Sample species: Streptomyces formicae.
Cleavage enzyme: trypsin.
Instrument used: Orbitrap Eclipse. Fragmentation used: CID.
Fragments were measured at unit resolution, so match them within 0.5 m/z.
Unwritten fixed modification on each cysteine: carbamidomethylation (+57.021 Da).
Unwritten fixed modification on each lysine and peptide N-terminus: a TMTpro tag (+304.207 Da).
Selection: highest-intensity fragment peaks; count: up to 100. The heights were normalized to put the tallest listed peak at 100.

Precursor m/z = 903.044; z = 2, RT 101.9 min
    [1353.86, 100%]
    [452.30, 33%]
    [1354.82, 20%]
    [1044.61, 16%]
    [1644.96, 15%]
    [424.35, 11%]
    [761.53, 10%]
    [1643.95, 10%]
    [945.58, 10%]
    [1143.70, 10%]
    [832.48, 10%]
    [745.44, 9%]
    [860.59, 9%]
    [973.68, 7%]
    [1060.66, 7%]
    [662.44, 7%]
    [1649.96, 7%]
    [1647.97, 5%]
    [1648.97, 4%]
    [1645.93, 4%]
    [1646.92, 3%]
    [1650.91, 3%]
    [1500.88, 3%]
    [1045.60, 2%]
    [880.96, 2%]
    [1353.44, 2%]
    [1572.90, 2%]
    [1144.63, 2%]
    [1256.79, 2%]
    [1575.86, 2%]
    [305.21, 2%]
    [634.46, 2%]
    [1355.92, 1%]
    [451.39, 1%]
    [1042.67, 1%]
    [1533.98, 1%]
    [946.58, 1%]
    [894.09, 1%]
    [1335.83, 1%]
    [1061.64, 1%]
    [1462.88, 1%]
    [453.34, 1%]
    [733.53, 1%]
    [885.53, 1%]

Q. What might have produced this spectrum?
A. FPLVVLSPGFTAPR
Assignment confidence: fairly high

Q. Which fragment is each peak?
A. 424.35 a_1, 452.30 b_1, 453.34 b_1 iso1, 634.46 a_3, 662.44 b_3, 745.44 y_7, 761.53 b_4, 832.48 y_8, 860.59 b_5, 945.58 y_9, 946.58 y_9 iso1, 973.68 b_6, 1042.67 b_7-H2O, 1044.61 y_10, 1045.60 y_10 iso1, 1060.66 b_7, 1061.64 b_7 iso1, 1143.70 y_11, 1144.63 y_11 iso1, 1335.83 y_13-H2O, 1353.86 y_13, 1354.82 y_13 iso1, 1462.88 b_11, 1533.98 b_12

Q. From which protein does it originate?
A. Lipase (Secreted protein) (KY5_0236, A0A291Q182), residues 150 to 163.

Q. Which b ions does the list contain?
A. b1, b3, b4, b5, b6, b7, b11 and b12.